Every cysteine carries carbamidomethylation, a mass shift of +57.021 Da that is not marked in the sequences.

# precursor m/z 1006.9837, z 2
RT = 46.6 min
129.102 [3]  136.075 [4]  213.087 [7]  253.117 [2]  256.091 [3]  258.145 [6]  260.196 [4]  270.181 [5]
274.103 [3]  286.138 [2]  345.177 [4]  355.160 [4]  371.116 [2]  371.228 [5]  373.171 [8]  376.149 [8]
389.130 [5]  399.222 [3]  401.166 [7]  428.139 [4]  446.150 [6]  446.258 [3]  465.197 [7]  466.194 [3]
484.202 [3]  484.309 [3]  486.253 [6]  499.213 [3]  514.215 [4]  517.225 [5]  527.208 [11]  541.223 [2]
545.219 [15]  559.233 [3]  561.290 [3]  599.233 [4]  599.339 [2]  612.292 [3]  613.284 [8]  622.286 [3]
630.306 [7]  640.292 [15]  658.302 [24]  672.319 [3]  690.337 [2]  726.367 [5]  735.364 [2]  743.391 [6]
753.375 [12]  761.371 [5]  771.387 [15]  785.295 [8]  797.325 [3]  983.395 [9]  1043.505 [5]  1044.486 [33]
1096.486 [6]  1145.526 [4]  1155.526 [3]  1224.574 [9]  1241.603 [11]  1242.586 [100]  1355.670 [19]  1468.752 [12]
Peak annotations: y2 260.196, y4 446.258, y5 561.290, y6 690.337, y7 761.371, y10 1044.486, y11 1145.526, y12 1242.586, y13 1355.670, y14 1468.752, b4 389.130, b5 446.150, b6 545.219, b7 658.302, b8 771.387, y1-H2O 129.102, y6-H2O 672.319, y12-H2O 1224.574, y12-NH3++ 613.284, y14-NH3++ 726.367, b4-H2O 371.116, b5-H2O 428.139, b6-H2O 527.208, b7-H2O 640.292, b8-H2O 753.375, a6 517.225, a7 630.306, a8 743.391, int. DTG-H2O 256.091, int. TGV 258.145, int. GVL 270.181, int. DTG 274.103, int. PGEA 355.160, int. TGVL 371.228, int. DTGV 373.171, int. PGEAQ(deam) 484.202, int. PGEAQ(deam)D 599.233
Candidate: GDDTGVLLPTPGEAQ(deam)DADLK
How sure: firm
PTMs: deamidation on Q15; Molecular formula: C85H137N21O35; Calculated monoisotopic mass: 2011.9586 Da; Precursor error: -2.9 ppm; Bond coverage: 12 of 19; Precursor neutral mass: 2011.953 Da

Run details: Derived from Homo sapiens. Digestion: trypsin. The method of fragmentation was HCD.